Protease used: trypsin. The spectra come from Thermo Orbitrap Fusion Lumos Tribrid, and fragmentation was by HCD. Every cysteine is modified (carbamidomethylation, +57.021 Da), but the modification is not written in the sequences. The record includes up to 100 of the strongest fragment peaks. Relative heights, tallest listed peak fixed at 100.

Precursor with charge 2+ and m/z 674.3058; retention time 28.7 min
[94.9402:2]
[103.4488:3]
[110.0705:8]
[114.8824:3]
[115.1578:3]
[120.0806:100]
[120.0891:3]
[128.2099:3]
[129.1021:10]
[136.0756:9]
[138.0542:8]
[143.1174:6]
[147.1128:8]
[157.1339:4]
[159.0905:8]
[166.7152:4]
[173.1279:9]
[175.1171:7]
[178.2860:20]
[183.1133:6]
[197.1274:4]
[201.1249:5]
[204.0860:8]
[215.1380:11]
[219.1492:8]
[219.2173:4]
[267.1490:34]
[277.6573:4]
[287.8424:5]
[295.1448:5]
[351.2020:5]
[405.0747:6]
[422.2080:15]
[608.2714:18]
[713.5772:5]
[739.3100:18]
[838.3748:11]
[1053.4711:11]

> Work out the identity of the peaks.
120.08 Imm-F; 267.15 a2; 608.27 y6; 739.31 y7; 422.21 y4; 838.37 y8; 1053.47 y11; 129.10 y1-H2O; 173.13 TV-CO internal; 147.11 y1; 183.11 TV-H2O internal; 295.14 b2; 201.12 TV internal

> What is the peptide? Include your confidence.
FFGGTVMGESGMK
Assignment confidence: 99%

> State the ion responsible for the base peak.
m/z 120.0806: Imm-F, the immonium ion of phenylalanine.